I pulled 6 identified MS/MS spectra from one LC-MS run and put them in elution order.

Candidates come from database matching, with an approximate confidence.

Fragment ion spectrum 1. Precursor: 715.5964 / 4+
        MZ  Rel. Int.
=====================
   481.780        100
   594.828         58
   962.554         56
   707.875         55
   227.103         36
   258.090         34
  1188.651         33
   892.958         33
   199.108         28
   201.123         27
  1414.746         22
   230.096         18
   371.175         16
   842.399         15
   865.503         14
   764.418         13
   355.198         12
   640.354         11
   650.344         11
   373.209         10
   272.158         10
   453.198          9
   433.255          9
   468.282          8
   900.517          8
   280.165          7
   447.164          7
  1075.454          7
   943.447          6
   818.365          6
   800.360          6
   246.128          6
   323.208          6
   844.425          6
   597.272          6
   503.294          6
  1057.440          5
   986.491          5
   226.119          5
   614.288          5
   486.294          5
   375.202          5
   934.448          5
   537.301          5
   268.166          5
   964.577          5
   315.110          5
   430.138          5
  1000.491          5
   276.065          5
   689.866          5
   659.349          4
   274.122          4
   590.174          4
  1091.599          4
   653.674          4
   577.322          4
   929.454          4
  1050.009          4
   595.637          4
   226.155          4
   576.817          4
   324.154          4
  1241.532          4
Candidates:
1. SLATLC(+57.02)DGPC(+57.02)PC(+57.02)LPEPEPPKHKAER, 99%
Chemical formula: C121H195N35O39S3; Precursor error: +1.8 ppm; Cleavages seen: 18 of 24; Source protein: Testican-1 (SPOCK1, Q08629)
Explained peaks:
y(3) 375.20
y(4) 503.29
y(5) 640.35
y(7) 865.50
y(7)++ 433.26
y(8) 962.55
y(8)++ 481.78
y(9) 1091.60
y(10) 1188.65
y(10)++ 594.83
y(11)++ 659.35
y(12) 1414.75
y(12)++ 707.88
y(13)++ 764.42
y(14)++ 844.43
y(15)++ 892.96
y(15)+++ 595.64
y(18)++ 1050.01
b(2) 201.12
b(3) 272.16
b(4) 373.21
b(5) 486.29
b(8) 818.37
b(10) 1075.45
y(9)-H2O++ 537.30
y(11)-H2O++ 650.34
b(4)-H2O 355.20
b(5)-H2O 468.28
b(8)-H2O 800.36
b(10)-H2O 1057.44
PE-CO internal 199.11
PK internal 226.16
PE internal 227.10
PC(+57.02)-CO internal 230.10
LC(+57.02)-CO internal 246.13
PC(+57.02) internal 258.09
LC(+57.02) internal 274.12
C(+57.02)D internal 276.07
GPC(+57.02) internal 315.11
PPK internal 323.21
PEP internal 324.15
PC(+57.02)L internal 371.18
C(+57.02)DGP internal 430.14
PEPE internal 453.20
PC(+57.02)LPE internal 597.27

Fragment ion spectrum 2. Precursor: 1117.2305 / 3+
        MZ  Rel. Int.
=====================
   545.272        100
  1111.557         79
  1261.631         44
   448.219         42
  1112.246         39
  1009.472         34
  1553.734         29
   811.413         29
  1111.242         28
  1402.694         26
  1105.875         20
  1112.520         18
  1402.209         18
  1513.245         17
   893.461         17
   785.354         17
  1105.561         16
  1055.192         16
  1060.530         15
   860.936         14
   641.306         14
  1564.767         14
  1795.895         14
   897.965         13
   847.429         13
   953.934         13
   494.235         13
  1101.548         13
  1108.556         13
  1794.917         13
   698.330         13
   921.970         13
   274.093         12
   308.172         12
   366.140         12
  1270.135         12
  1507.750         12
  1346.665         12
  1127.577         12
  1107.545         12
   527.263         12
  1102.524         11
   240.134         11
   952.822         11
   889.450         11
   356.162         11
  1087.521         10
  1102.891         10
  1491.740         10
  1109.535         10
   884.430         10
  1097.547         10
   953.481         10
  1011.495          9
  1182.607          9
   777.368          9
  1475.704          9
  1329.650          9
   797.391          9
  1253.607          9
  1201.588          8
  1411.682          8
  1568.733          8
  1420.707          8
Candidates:
1. GLHGEFGLPGPAGPRGERGPPGESGAAGPTGPIGSR, 90%
Chemical formula: C144H225N47O46; Precursor error: -0.5 ppm; Cleavages seen: 10 of 35; Source protein: Collagen alpha-2(I) chain (COL1A2, P08123)
Explained peaks:
y(13) 1127.58
y(17) 1507.75
y(18) 1564.77
y(19)++ 860.94
y(28)++ 1270.14
y(34)+++ 1060.53
b(3) 308.17
b(5) 494.24
b(6) 641.31
b(7) 698.33
b(8) 811.41
b(18)++ 893.46
b(19)++ 921.97
y(28)-NH3++ 1261.63
y(30)-NH3++ 1346.67
y(33)-NH3++ 1513.25
b(31)-NH3++ 1402.69
parent-NH3+++ 1111.56

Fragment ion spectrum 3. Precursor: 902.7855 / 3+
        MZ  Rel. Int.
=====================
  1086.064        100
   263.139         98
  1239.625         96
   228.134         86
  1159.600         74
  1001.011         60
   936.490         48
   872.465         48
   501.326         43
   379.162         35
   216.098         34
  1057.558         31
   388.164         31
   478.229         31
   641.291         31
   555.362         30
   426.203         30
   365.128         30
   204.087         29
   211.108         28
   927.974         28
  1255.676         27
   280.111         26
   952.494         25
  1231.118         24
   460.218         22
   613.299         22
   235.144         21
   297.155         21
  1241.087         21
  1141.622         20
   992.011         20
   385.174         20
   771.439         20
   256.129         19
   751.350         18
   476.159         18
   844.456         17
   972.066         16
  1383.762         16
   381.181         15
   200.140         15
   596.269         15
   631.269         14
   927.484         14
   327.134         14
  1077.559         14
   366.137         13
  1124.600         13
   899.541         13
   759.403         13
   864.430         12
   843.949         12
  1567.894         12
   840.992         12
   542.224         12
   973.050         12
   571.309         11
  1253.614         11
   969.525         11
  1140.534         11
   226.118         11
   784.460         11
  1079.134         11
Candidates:
1. VQC(+57.02)FGLEQGGLFVEATPQQDIGRR isolated at M+1, 90%
Chemical formula: C117H185N35O37S; Cleavages seen: 11 of 23; Source protein: Meteorin-like protein (METRNL, Q641Q3)
Explained peaks:
y(4) 501.33
y(7) 872.47
y(8) 969.53
y(10)++ 571.31
y(15)++ 843.95
y(17)++ 936.49
y(18)++ 1001.01
y(19)++ 1057.56
y(20)++ 1086.06
y(21)++ 1159.60
y(22)++ 1239.63
b(2) 228.13
b(3) 388.16
y(8)-NH3 952.49
y(11)-NH3 1253.61
y(17)-H2O++ 927.48
y(17)-NH3++ 927.97
y(18)-H2O++ 992.01
y(20)-NH3++ 1077.56
b(2)-NH3 211.11
a(2) 200.14
PQ internal 226.12
C(+57.02)FG internal 365.13
y(15)++ M+1 844.46

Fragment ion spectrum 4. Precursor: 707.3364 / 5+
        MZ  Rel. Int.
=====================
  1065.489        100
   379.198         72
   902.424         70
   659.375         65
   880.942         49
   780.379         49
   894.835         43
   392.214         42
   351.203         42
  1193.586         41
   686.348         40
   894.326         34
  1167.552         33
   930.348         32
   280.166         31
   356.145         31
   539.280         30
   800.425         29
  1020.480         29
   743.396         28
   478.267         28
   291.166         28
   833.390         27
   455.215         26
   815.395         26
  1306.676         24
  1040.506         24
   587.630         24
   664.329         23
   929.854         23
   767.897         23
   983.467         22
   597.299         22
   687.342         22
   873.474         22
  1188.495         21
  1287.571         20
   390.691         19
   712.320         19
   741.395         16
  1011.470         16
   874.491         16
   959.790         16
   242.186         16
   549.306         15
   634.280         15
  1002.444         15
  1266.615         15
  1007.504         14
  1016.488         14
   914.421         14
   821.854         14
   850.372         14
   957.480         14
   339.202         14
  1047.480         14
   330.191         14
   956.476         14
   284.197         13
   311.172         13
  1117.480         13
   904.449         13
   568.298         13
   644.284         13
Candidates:
1. (+42.01)-QMIAVADENQNHHLEPEEVLKYSEFFTGSK, 90%
Chemical formula: C156H234N40O52S; Precursor error: -4.5 ppm; Cleavages seen: 14 of 29; Source protein: 45 kDa calcium-binding protein (SDF4, Q9BRK5)
Explained peaks:
y(3) 291.17
y(4) 392.21
y(5) 539.28
y(6) 686.35
y(7) 815.40
y(8) 902.42
y(9) 1065.49
y(10) 1193.59
y(10)++ 597.30
y(11) 1306.68
y(13)++ 767.90
y(15)++ 880.94
y(15)+++ 587.63
y(24)+++ 959.79
y(25)+++ 983.47
y(26)+++ 1016.49
y(9)-H2O 1047.48
IAV internal 284.20
EPE internal 356.15
KYS internal 379.20
PEEV internal 455.22
PEEVL internal 568.30

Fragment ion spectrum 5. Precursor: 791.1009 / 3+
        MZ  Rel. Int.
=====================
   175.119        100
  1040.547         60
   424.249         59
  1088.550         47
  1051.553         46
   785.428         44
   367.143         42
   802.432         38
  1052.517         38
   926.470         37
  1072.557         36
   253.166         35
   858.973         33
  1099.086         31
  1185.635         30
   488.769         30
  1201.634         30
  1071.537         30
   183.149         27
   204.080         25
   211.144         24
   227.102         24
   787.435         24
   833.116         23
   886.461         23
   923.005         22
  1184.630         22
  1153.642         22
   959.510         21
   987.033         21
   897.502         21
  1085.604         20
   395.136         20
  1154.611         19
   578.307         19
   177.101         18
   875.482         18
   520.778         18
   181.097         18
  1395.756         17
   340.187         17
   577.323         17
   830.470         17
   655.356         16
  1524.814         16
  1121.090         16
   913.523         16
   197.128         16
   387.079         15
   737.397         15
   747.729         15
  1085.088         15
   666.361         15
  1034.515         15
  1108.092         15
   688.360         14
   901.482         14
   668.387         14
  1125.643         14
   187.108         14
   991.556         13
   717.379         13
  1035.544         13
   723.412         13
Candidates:
1. IREQQLSANIIEELRQFQR, 99%
Chemical formula: C102H171N33O32; Precursor error: +1.7 ppm; Cleavages seen: 11 of 18; Source protein: Sushi repeat-containing protein SRPX2 (SRPX2, O60687)
Explained peaks:
y(1) 175.12
y(4) 578.31
y(6)++ 424.25
y(7)++ 488.77
y(13)++ 802.43
y(14)++ 858.97
y(15)++ 923.01
y(16)++ 987.03
y(17)++ 1051.55
b(5) 655.36
b(9) 1040.55
b(9)++ 520.78
b(10) 1153.64
b(10)++ 577.32
b(12) 1395.76
b(13) 1524.81
b(15)++ 897.50
b(18)++ 1099.09
y(5)-NH3 717.38
y(6)-NH3 830.47
y(7)-NH3 959.51
y(8)-NH3 1088.55
y(9)-NH3 1201.63
y(18)-NH3++ 1121.09
b(2)-NH3 253.17
a(10) 1125.64
parent-NH3+++ 785.43

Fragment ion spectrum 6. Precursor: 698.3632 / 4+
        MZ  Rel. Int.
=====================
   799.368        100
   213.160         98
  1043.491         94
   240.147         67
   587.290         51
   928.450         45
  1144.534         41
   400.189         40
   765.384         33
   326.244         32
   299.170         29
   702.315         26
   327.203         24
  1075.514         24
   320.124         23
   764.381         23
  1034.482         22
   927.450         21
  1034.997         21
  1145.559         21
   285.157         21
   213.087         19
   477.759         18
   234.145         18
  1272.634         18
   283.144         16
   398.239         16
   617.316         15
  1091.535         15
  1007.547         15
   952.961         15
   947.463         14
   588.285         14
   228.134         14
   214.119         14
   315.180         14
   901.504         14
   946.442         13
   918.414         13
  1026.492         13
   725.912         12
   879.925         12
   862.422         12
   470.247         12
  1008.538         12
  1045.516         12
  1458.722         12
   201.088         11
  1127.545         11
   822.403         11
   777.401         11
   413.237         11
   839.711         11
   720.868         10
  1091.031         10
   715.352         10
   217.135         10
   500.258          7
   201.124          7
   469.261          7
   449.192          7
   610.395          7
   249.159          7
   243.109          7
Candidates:
1. LVLVNALYFNGQWKTPFPDSSTHR, 99%
Chemical formula: C130H192N34O35; Precursor error: -1.9 ppm; Cleavages seen: 15 of 23; Source protein: Plasminogen activator inhibitor 1 (SERPINE1, P05121)
Explained peaks:
y(4) 500.26
y(5) 587.29
y(6) 702.32
y(7) 799.37
y(7)++ 400.19
y(8) 946.44
y(9) 1043.49
y(10) 1144.53
y(11) 1272.63
y(12) 1458.72
y(14)++ 822.40
y(16)++ 952.96
y(17)++ 1034.48
y(18)++ 1091.03
b(2) 213.16
b(3) 326.24
b(6) 610.40
PD internal 213.09
VN internal 214.12
VNA internal 285.16
NAL internal 299.17
WK internal 315.18
LVN internal 327.20
LVNA internal 398.24
y(18)++ M+1 1091.54

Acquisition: Species: Homo sapiens. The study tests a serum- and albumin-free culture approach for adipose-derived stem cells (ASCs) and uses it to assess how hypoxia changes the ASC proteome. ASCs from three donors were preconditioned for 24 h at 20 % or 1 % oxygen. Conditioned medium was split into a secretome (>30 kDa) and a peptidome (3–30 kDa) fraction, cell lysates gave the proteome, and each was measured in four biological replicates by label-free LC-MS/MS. Sample details: strain: primary adipose-derived stem cells; medium: StemPro E8 serum- and albumin-free medium; time: 24 h preconditioning; method: nanoUPLC C18 reversed phase, Q Exactive Plus, positive mode, label-free. Cleaved with trypsin. The experiment used HCD for fragmentation.